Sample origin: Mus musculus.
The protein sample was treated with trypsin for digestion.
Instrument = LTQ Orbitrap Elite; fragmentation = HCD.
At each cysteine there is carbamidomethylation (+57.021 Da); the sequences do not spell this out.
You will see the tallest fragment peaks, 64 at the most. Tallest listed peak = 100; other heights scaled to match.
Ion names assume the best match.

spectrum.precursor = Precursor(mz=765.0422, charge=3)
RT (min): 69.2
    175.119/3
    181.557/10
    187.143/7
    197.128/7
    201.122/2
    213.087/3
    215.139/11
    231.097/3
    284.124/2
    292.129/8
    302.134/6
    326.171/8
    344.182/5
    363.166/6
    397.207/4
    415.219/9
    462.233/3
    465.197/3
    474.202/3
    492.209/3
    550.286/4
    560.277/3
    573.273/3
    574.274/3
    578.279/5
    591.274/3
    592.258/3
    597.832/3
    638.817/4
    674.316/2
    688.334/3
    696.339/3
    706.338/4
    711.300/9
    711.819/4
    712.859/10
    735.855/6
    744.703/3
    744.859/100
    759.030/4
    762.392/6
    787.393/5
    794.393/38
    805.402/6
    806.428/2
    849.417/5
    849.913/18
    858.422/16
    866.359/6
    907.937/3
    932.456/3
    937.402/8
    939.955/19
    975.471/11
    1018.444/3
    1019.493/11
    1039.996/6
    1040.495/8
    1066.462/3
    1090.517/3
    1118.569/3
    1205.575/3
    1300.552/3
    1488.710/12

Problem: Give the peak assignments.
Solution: 175.119 -> y1+ +R, 932.456 -> y8+, 1019.493 -> y9+ +S, 1118.569 -> y10+ +V, 638.817 -> y12++ +AS, 696.339 -> y13++ +D, 1488.710 -> y14+ +P, 744.859 -> y14++, 794.393 -> y15++ +V, 858.422 -> y16++ +Q, 939.955 -> y17++ +Y, 975.471 -> y18++ +A, 1039.996 -> y19++ +E, 1090.517 -> y20++ +T, 215.139 -> b2+ +LT, 344.182 -> b3+ +E, 415.219 -> b4+ +A, 578.279 -> b5+ +Y, 706.338 -> b6+ +Q, 805.402 -> b7+ +V, 712.859 -> y14-CH4SO++, 735.855 -> y14-H2O++, 762.392 -> y15-CH4SO++, 849.417 -> y16-H2O++, 849.913 -> y16-NH3++, 197.128 -> b2-H2O+, 326.171 -> b3-H2O+, 397.207 -> b4-H2O+, 560.277 -> b5-H2O+, 688.334 -> b6-H2O+, 787.393 -> b7-H2O+, 187.143 -> a2+, 550.286 -> a5+, 759.030 -> prec-H2O+++, 213.087 -> int. PD, 231.097 -> int. TE, 284.124 -> int. PDA, 292.129 -> int. YQ, 302.134 -> int. TEA, 363.166 -> int. AYQ, 462.233 -> int. AYQV, 465.197 -> int. TEAY, 492.209 -> int. EAYQ, 1040.495 -> y19++ M+1

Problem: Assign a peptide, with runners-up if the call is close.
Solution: LTEAYQVPDASVSSM(+15.99)HTALTR
Estimated confidence: firm, 99%

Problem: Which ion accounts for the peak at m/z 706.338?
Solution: Assignment for m/z 706.338: b6+, i.e. the first 6 residues (LTEAYQ), charge 1+.